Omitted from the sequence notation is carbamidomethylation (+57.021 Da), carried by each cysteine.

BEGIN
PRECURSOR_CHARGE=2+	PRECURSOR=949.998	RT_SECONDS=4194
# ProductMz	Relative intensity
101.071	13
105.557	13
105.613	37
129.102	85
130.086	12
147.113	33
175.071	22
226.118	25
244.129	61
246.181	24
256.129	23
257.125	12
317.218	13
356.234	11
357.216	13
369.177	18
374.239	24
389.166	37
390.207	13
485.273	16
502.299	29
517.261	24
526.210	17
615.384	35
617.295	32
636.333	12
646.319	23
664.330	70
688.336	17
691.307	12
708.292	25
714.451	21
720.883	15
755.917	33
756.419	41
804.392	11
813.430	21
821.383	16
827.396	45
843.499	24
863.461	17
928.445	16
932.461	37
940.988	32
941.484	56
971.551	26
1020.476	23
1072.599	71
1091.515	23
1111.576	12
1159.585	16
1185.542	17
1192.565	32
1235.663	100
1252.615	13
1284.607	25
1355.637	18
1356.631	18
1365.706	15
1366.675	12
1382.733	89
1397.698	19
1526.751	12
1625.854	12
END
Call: SSVDKFYTQEVLQQVK
P(correct): 99%
Formula: C85H135N21O28
Monoisotopic mass: 1897.9785 Da
Bond coverage: 14 of 15
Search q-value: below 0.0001
From protein: Aspartate--tRNA ligase (aspS, A0A6N2XLR9)
Organism: Bacteroides intestinalis
Assignments:
ion	m/z
imm. Q	101.071
y(1)-18	129.102
y(1)-17	130.086
y(1)	147.113
b(2)	175.071
int(DK)	244.129
y(2)	246.181
b(3)-18	256.129
int(QQ)	257.125
y(3)-17	357.216
y(3)	374.239
b(4)	389.166
y(4)-17	485.273
y(4)	502.299
b(5)	517.261
y(5)	615.384
a(6)	636.333
b(6)-18	646.319
b(6)	664.330
y(6)	714.451
y(12)^2	755.917
y(12)^2+i	756.419
y(13)^2	813.430
b(7)	827.396
y(7)	843.499
b(8)	928.445
precursor-18^2	940.988
precursor-17^2	941.484
y(8)	971.551
y(9)	1072.599
b(10)	1185.542
y(10)	1235.663
b(11)	1284.607
y(11)-17	1365.706
y(11)	1382.733
b(12)	1397.698
y(13)	1625.854

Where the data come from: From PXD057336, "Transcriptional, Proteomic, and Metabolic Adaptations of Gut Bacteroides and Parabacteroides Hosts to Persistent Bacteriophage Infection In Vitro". Protein cleavage by trypsin. Tandem mass spectra were obtained on Orbitrap Exploris 480 by means of HCD fragmentation.